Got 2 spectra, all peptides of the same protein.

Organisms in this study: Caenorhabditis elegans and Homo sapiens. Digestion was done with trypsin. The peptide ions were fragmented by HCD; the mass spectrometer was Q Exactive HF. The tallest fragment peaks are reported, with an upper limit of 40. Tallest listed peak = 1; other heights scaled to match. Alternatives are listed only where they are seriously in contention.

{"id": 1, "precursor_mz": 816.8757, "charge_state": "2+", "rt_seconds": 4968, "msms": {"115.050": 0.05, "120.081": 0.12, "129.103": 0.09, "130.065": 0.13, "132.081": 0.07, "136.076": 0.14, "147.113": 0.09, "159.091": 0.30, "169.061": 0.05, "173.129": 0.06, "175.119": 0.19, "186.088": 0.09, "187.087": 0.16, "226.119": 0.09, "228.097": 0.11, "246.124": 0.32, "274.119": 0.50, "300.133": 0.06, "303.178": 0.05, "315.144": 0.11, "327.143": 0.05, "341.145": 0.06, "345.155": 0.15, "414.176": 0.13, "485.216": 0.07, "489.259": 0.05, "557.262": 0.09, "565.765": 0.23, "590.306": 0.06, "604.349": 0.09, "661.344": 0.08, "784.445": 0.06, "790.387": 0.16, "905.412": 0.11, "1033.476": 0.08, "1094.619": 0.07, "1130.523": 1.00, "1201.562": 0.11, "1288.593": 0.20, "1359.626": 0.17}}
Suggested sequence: SWASAPQDEATWQR
Probability correct: 99%
Fragment ions:
immonium W 159.091
y1 175.119
internal PQ 226.119
a2 246.124
b2 274.119
y2 303.178
internal WQ 315.144
b3-H2O 327.143
internal PQD 341.145
b3 345.155
b4-H2O 414.176
b5-H2O 485.216
y3 489.259
y9^2+ 565.765
y4 590.306
y5 661.344
y6 790.387
y7 905.412
y8 1033.476
y9 1130.523
y10 1201.562
y11 1288.593
y12 1359.626

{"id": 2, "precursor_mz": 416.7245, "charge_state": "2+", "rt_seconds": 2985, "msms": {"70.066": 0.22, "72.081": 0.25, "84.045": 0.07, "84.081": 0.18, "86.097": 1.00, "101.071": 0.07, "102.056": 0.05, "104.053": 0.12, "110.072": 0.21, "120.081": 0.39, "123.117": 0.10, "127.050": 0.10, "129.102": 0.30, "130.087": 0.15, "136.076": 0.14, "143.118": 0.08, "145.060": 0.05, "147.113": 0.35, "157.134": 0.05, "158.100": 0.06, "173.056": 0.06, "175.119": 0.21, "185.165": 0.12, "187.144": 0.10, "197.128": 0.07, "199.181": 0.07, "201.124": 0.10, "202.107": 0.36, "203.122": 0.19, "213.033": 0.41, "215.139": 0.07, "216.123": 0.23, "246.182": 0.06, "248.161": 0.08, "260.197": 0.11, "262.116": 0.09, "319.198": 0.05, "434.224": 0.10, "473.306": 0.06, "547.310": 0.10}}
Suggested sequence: GDLLDATK
Probability correct: 99%
Fragment ions:
immonium K-NH3 84.081
immonium L/I 86.097
y1-H2O 129.102
y1-NH3 130.087
a2 145.060
y1 147.113
b2 173.056
y2 248.161
y3 319.198
y4 434.224
y5 547.310

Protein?
FERM domain-containing protein (tln-1, G5EGK1, Caenorhabditis elegans).